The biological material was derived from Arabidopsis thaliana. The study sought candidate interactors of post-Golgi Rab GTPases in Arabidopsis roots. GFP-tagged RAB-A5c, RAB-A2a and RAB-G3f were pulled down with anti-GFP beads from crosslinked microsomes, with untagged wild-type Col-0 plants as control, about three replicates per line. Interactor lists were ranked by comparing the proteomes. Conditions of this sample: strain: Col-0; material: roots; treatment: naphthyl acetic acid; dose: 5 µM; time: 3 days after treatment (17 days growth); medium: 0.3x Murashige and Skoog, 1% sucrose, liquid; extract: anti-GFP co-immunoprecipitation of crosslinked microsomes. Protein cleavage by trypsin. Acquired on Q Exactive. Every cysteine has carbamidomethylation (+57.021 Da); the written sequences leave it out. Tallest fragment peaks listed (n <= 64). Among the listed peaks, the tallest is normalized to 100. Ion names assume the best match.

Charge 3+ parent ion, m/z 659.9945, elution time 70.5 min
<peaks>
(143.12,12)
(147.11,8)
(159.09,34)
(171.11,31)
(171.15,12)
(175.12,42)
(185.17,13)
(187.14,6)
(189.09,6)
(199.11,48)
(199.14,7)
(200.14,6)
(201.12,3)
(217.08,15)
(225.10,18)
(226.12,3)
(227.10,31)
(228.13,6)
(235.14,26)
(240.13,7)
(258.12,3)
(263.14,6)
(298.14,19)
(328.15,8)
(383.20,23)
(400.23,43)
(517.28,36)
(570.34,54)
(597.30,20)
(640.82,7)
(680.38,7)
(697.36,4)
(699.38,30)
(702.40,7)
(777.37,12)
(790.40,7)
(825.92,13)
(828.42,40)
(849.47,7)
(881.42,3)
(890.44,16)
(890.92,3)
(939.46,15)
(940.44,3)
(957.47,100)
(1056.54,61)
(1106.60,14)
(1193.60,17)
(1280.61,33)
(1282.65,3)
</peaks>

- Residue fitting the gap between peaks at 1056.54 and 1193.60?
  A residue mass of 137.06, that of histidine (H), matches the observed gap of 137.06.

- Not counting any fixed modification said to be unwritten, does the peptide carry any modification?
  No modifications to list.

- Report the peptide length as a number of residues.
  Residue count: 17.

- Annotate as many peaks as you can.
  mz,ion
175.12,y1
400.23,y3
570.34,y5
699.38,y6
828.42,y7
957.47,y8
1056.54,y9
1193.60,y10
597.30,y10^2
1280.61,y11
640.82,y11^2
697.36,y12^2
790.40,y13^2
825.92,y14^2
890.44,y15^2
199.11,b2
328.15,b3
383.20,y3-NH3
939.46,y8-H2O
940.44,y8-NH3
881.42,y15-H2O^2
171.11,a2
201.12,LS internal
225.10,SH internal
226.12,PQ internal
227.10,PE internal
258.12,AW internal
298.14,PEA internal
159.09,immonium W

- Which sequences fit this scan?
  TPEAWLSHVEEEGLPQR (prob. 99%)

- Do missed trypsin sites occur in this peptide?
  Missed cleavages: none.

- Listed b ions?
  b2 and b3.

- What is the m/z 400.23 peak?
  The peak at m/z 400.23 belongs to y3, i.e. the last 3 residues (PQR), charge 1+.